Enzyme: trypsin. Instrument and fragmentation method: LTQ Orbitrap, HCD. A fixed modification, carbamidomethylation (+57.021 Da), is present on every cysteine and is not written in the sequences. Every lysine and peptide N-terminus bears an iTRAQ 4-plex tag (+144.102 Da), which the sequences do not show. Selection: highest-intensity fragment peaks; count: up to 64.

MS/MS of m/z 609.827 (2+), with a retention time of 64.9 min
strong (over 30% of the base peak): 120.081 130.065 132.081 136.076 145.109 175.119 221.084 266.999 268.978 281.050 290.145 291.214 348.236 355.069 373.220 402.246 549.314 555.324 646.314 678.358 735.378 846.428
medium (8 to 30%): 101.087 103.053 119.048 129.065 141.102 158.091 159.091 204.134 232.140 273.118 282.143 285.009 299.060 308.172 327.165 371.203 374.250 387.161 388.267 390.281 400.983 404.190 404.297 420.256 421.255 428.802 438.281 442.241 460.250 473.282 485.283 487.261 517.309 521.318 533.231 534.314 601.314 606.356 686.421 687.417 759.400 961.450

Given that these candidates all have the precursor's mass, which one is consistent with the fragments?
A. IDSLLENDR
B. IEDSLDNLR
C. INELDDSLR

(A)

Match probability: 99%
Assigned peaks:
- 145.109: whole tag
- 158.091: y1-NH3
- 175.119: y1
- 273.118: y2-NH3
- 290.145: y2
- 371.203: y6-H2O²⁺
- 373.220: b2
- 387.161: y3-NH3
- 404.190: y3
- 442.241: b3-H2O
- 460.250: b3
- 533.231: y4
- 555.324: b4-H2O
- 601.314: prec-NH3²⁺
- 646.314: y5
- 686.421: b5
- 759.400: y6
- 846.428: y7
- 961.450: y8